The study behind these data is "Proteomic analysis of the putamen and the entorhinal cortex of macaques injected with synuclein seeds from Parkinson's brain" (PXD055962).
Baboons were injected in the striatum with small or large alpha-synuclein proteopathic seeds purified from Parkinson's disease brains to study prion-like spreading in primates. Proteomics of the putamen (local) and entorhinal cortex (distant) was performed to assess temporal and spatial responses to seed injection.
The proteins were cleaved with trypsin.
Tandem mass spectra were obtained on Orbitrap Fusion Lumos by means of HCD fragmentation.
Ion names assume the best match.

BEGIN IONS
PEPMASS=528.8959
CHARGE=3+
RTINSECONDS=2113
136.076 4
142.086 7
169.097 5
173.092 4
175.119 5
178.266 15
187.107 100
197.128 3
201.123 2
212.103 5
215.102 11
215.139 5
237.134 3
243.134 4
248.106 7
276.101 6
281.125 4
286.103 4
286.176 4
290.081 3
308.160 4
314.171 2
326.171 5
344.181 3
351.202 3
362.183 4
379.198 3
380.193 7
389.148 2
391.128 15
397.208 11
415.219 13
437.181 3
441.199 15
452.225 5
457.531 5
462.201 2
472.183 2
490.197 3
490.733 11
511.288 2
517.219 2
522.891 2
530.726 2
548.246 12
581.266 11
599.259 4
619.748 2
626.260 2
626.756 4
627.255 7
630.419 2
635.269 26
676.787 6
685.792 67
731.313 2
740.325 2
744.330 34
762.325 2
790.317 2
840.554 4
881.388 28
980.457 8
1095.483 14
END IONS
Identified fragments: y1 (175.119); y3 (452.225); y4 (581.266); y5 (744.330); y6 (881.388); y6++ (441.199); y7 (980.457); y7++ (490.733); y8 (1095.483); y8++ (548.246); y9++ (635.269); y10++ (685.792); y10+++ (457.531); b2 (215.102); b4 (490.197); y9-H2O++ (626.260); y9-NH3++ (626.756); y10-H2O++ (676.787); b4-H2O (472.183); a2 (187.107); a4 (462.201); p-H2O+++ (522.891); VT internal (201.123); VH internal (237.134); TC[Propionamide]-CO internal (248.106); TC[Propionamide] internal (276.101); C[Propionamide]D internal (290.081); C[Propionamide]DV internal (389.148); TC[Propionamide]D internal (391.128); imm Y (136.076)
First choice: DVTC[Propionamide]DVHYENYR - probable, 90%
Mods: propionamide on C4; Calculated mass: 1583.6675 Da; Mass error: -1.0 ppm; Intensity explained: 73%; Bonds covered: 9 of 11; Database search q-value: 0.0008